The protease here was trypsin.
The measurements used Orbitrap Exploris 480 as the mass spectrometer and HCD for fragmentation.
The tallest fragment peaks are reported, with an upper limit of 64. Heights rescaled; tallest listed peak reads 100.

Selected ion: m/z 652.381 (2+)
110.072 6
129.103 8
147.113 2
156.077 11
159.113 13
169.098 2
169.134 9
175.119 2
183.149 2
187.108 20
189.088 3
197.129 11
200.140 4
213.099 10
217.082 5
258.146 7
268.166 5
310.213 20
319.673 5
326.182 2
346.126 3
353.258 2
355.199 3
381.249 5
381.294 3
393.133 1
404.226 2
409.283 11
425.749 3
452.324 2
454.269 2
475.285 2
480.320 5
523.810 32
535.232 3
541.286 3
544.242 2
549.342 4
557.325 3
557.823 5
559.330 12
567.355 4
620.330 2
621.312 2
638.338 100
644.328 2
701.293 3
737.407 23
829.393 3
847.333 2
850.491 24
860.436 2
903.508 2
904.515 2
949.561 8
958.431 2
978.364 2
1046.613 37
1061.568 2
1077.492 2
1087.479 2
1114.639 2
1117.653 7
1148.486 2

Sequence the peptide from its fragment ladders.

The 2+ precursor at m/z 652.381 corresponds to a neutral mass of 1302.747 Da.

y ions in order from the C-terminus, measured from water plus a proton (19.018):
y1 175.119: +156.101 = R
y 404.226: +229.107 = perhaps Q + T (order unknown)
y 541.286: +137.060 = H
y 638.338: +97.052 = P
y 737.407: +99.069 = V
y 850.491: +113.084 = L/I
y 949.561: +99.070 = V
y 1046.613: +97.052 = P
y 1117.653: +71.040 = A
From the final y ion to the full peptide (MH+): 186.10 = perhaps S + V (order unknown)

b-ion ladder, read starting at the N-terminus, from a single proton (1.007):
b2 187.108: +186.101 = perhaps S + V (order unknown)
b3 258.146: +71.038 = A
b4 355.199: +97.053 = P
b5 454.269: +99.070 = V
b6 567.355: +113.086 = L/I

Putting the steps together: {186.101}APVLVPH{229.107}R. This is not a full sequence. Read L as L or I.

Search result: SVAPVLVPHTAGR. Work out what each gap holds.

186.101 = SV (calculated 186.100)
229.107 = TAG (calculated 229.106)
The whole peptide comes to 1302.741 Da, against 1302.747 measured.

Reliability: 0.99
Interpreted peaks:
y6: 638.338
y10: 1046.613
y10(2+): 523.810
y8: 850.491
y7: 737.407
int. PVL: 310.213
b2: 187.108
a2: 159.113
y11(2+): 559.330
int. PVLV: 409.283
int. PV: 197.129
int. PV-CO: 169.134
y9: 949.561
y11: 1117.653
b3: 258.146
Imm-H: 110.072
int. APVL: 381.249
y6(2+): 319.673
int. VAP: 268.166
b6-H2O: 549.342
b6: 567.355
y8(2+): 425.749
b4: 355.199
y5: 541.286
b2-H2O: 169.098
b5: 454.269
y1: 175.119
y4: 404.226
y6-NH3: 621.312
y9(2+): 475.285
y6-H2O: 620.330